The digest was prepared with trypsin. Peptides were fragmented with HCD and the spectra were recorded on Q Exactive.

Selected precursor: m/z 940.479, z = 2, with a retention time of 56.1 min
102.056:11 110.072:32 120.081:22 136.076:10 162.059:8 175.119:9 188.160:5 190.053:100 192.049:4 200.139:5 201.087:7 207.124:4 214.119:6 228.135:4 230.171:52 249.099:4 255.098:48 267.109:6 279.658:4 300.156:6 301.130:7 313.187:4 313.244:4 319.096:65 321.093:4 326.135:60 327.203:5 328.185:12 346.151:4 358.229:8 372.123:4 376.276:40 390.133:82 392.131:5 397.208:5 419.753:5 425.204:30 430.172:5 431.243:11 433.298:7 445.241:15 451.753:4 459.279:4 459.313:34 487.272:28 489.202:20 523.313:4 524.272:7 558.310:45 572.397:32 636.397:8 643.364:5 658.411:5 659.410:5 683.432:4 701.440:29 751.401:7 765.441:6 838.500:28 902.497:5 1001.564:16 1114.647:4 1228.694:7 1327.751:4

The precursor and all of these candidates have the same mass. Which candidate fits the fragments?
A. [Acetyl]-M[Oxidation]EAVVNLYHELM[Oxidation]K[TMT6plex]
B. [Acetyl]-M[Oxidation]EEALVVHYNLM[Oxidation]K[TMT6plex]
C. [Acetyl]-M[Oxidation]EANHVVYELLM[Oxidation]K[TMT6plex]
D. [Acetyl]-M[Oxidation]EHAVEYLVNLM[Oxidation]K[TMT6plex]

A. The b and y ions that match come to 9 for A, 5 for B, 6 for C and 5 for D.

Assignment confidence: 99%
Annotated peaks:
y1: 376.276
y2: 523.313
y3: 636.397
y4: 765.441
y5: 902.497
b1: 190.053
b2: 319.096
b3: 390.133
b4: 489.202
y2-CH4SO: 459.313
y3-CH4SO: 572.397
y4-CH4SO: 701.440
y5-CH4SO: 838.500
y6-CH4SO: 1001.564
y7-CH4SO: 1114.647
y8-CH4SO: 1228.694
y9-CH4SO: 1327.751
b2-CH4SO: 255.098
b3-CH4SO: 326.135
b3-H2O: 372.123
b4-CH4SO: 425.204
b5-CH4SO: 524.272
b7-CH4SO: 751.401
a1: 162.059
internal EAV: 300.156
internal VVN: 313.187
internal VNL: 327.203
internal YHE: 430.172
imm E: 102.056
imm H: 110.072
imm Y: 136.076
intact tag: 230.171